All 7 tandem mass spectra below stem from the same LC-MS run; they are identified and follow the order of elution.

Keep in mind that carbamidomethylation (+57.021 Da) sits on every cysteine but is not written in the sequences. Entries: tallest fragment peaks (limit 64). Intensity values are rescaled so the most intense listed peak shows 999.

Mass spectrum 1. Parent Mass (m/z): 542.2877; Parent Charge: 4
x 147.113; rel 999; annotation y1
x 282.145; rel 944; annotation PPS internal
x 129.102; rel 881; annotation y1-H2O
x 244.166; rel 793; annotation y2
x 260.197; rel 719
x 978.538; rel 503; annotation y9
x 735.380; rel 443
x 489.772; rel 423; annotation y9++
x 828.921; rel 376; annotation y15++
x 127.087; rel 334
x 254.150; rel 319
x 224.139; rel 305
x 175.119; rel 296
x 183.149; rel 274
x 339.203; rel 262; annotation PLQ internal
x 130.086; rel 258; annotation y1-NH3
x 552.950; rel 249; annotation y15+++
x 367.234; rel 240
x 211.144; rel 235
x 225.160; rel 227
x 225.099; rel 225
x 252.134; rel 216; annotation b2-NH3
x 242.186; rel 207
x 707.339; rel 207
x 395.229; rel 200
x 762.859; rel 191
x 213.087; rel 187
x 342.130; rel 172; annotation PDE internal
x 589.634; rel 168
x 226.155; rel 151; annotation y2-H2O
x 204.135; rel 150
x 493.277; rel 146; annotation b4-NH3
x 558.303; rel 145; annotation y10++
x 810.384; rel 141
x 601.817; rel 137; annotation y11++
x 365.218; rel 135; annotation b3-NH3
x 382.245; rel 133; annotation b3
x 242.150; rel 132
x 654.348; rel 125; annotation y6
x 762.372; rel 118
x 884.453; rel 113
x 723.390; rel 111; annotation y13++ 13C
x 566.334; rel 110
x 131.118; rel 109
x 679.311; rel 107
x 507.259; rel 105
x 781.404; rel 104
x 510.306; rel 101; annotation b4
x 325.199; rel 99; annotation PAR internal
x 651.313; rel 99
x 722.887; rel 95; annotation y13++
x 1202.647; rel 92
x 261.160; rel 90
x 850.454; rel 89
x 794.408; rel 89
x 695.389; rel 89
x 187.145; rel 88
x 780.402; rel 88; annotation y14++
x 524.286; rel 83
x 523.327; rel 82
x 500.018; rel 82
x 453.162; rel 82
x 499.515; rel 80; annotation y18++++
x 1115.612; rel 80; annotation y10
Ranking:
- [+43.0058]-KPLQPDELSHPARPPSEPK (confidence 99%)

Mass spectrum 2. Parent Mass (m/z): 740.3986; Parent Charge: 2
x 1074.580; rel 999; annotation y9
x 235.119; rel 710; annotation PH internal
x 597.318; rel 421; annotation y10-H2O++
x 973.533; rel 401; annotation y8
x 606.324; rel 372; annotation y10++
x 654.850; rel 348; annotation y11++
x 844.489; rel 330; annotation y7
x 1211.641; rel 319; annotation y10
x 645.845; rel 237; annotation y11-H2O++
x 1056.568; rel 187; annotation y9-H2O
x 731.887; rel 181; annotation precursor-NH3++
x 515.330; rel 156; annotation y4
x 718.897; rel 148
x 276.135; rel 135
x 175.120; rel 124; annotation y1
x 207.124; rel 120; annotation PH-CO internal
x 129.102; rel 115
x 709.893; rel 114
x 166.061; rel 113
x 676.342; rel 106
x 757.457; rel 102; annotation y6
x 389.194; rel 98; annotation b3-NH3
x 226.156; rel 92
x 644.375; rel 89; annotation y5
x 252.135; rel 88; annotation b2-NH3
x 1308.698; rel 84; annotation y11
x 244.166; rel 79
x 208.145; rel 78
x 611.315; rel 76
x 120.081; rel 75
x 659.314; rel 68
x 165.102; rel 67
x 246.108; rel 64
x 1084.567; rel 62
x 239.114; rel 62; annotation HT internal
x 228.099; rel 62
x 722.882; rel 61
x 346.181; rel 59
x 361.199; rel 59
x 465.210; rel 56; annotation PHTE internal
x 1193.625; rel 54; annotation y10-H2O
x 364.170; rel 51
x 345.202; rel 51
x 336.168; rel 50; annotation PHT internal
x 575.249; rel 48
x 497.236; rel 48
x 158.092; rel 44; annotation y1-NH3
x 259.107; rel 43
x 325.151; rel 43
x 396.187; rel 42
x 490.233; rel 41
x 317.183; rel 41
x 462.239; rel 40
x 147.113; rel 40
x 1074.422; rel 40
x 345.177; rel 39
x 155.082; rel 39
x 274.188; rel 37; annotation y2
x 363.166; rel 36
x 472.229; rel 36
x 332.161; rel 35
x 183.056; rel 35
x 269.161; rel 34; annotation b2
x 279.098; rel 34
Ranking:
- [+43.0058]-KPHTESLELQVR (confidence 98%)

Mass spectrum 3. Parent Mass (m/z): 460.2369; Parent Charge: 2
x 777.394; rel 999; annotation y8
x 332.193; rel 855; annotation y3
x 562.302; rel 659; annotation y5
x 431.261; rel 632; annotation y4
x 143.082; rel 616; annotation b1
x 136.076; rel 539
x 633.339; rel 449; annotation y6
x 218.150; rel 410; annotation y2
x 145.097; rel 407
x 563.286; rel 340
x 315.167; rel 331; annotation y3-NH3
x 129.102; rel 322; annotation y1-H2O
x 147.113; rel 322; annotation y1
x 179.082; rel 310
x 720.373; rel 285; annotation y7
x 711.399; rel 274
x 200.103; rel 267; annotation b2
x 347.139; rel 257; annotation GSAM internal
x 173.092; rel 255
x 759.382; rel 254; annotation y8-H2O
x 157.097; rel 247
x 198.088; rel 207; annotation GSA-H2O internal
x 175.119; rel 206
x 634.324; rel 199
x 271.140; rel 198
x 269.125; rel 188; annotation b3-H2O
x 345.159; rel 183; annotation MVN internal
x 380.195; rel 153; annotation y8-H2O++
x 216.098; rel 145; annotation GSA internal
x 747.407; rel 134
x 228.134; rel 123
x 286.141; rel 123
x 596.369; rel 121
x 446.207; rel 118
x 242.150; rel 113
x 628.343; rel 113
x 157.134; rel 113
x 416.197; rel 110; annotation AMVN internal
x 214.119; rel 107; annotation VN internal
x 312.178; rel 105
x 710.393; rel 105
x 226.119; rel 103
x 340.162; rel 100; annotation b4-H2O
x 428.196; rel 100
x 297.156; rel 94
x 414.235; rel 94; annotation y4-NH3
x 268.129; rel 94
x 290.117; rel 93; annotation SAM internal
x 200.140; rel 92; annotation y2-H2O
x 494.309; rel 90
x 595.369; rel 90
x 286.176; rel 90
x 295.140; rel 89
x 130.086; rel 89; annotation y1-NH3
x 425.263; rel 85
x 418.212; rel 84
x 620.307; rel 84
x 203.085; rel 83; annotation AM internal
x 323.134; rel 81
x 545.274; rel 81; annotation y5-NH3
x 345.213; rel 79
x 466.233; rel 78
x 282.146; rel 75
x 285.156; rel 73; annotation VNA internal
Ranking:
- [+43.0058]-VGSAMVNAK (confidence 99%)

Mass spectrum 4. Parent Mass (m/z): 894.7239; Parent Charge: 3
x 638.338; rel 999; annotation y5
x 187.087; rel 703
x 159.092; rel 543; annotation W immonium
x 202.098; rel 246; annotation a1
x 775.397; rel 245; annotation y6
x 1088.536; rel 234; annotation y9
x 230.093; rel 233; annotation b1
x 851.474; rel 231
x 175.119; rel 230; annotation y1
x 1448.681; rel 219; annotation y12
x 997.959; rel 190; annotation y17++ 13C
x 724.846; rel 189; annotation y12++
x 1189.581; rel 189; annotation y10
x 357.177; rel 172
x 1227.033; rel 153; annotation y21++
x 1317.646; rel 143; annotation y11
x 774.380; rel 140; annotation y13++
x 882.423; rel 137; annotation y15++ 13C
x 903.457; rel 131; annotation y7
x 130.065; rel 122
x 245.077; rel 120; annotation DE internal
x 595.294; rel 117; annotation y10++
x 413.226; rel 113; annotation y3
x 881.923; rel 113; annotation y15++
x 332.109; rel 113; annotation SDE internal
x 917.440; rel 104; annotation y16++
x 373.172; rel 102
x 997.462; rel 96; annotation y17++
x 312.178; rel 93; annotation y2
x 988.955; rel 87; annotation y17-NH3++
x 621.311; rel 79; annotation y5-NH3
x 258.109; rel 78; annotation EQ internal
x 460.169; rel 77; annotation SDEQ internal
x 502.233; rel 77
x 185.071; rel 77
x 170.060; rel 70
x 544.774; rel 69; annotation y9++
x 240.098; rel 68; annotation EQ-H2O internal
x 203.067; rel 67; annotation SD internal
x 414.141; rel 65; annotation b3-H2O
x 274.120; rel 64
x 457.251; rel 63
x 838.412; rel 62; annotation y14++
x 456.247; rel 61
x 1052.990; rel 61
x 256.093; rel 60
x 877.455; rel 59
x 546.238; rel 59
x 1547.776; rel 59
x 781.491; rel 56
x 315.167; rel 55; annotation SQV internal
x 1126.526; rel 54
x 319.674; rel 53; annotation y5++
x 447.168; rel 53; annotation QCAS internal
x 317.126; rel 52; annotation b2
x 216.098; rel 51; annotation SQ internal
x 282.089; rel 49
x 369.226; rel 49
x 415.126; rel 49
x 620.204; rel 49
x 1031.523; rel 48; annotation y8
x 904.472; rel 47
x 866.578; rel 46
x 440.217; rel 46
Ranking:
- [+43.0058]-WSDEQCASQVMQTGQQHPQTHR (confidence 99%)

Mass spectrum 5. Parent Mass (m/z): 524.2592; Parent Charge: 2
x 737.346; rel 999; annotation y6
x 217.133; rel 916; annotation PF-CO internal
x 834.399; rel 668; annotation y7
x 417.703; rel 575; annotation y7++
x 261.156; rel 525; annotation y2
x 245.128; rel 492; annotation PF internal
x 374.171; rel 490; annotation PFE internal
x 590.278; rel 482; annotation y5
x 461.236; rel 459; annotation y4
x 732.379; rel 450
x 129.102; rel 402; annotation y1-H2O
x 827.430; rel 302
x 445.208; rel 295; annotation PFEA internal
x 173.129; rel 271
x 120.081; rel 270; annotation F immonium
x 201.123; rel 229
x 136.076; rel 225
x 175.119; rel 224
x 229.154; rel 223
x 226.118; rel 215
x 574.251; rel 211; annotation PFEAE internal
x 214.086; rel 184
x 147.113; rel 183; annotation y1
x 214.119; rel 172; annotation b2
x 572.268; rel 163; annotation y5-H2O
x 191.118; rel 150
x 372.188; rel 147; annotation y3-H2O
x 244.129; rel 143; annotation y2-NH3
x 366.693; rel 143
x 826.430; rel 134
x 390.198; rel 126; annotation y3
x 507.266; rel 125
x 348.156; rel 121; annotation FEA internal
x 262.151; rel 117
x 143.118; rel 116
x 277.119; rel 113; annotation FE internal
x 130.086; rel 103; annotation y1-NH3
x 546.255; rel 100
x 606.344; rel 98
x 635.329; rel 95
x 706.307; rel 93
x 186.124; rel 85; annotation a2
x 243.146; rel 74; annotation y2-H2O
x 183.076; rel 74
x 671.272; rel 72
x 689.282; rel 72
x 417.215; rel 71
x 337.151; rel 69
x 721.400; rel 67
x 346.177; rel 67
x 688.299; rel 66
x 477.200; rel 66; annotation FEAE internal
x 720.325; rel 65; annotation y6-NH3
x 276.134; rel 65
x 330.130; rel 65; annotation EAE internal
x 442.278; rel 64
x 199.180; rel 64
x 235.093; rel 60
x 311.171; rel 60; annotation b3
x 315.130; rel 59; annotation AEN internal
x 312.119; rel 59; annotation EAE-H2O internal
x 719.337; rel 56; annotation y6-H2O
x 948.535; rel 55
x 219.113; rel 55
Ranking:
- [+43.0058]-GLPFEAENK (confidence 99%)

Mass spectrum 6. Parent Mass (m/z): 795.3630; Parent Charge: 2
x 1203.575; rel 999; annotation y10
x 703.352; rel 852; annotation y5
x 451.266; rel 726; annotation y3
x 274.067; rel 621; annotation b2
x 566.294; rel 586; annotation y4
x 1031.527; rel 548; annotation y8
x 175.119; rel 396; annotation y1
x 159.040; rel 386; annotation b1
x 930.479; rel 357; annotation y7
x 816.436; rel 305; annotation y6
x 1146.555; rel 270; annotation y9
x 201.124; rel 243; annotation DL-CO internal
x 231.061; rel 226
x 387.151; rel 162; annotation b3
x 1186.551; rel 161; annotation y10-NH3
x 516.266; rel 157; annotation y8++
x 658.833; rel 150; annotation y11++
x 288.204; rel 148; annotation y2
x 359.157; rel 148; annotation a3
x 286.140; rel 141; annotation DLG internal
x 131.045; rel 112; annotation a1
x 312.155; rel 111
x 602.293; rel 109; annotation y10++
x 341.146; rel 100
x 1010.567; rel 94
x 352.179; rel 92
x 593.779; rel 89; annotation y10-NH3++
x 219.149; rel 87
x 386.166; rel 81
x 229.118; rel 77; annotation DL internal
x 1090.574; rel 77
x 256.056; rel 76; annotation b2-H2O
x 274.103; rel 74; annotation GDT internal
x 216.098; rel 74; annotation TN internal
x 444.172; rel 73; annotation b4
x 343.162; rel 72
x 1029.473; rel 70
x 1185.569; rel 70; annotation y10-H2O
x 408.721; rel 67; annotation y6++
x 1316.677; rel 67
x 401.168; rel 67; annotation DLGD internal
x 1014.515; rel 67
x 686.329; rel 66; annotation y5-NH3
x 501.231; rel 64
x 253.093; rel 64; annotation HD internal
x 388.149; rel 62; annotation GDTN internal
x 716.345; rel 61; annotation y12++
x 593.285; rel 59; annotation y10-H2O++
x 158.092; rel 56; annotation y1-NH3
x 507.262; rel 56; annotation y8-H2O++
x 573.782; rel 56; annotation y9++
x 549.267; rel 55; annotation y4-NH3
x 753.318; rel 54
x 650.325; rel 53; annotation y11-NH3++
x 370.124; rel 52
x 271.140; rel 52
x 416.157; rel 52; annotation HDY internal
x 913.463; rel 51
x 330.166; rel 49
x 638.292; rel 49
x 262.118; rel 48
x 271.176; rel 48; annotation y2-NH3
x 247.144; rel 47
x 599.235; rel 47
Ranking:
- [+43.0058]-DDLGDTNLHDYLR (confidence 99%)

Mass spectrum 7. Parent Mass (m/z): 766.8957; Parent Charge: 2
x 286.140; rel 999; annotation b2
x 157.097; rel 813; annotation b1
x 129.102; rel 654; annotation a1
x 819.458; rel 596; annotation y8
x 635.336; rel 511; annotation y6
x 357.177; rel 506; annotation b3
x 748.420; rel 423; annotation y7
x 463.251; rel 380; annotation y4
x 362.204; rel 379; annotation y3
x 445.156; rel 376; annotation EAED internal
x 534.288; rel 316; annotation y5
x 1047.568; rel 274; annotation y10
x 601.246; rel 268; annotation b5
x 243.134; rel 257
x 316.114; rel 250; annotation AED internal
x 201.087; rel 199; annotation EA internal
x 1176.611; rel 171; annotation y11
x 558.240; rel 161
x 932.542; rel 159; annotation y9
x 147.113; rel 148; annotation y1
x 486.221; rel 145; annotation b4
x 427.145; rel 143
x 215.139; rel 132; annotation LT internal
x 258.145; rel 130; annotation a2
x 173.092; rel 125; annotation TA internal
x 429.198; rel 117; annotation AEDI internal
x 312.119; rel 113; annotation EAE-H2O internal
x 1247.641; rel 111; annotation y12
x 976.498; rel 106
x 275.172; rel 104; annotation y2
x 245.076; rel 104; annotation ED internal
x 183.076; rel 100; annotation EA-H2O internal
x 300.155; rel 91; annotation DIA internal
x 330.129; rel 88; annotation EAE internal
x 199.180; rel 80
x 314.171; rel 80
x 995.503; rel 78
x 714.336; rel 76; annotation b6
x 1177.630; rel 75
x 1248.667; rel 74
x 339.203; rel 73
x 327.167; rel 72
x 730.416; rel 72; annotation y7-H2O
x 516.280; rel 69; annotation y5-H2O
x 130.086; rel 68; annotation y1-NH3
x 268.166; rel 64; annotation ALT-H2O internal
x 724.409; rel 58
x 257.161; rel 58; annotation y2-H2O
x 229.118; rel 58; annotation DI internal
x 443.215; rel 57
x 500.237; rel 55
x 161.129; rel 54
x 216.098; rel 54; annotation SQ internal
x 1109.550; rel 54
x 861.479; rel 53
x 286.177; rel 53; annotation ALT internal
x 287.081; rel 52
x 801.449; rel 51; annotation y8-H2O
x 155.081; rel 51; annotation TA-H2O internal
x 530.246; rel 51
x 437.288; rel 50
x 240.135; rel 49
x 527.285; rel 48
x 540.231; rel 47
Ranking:
- [+43.0058]-LEAEDIALTATSQK (confidence 99%)

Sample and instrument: Sampled organism(s): Homo sapiens. Conditions of this sample: clinical group: histologically normal; time: adult; material: monocytes; extract: basic reversed-phase peptide fractionation; method: basic reversed-phase fractionation, LTQ Orbitrap Elite; fraction: 20. The protease here was trypsin. Fragmentation type: HCD.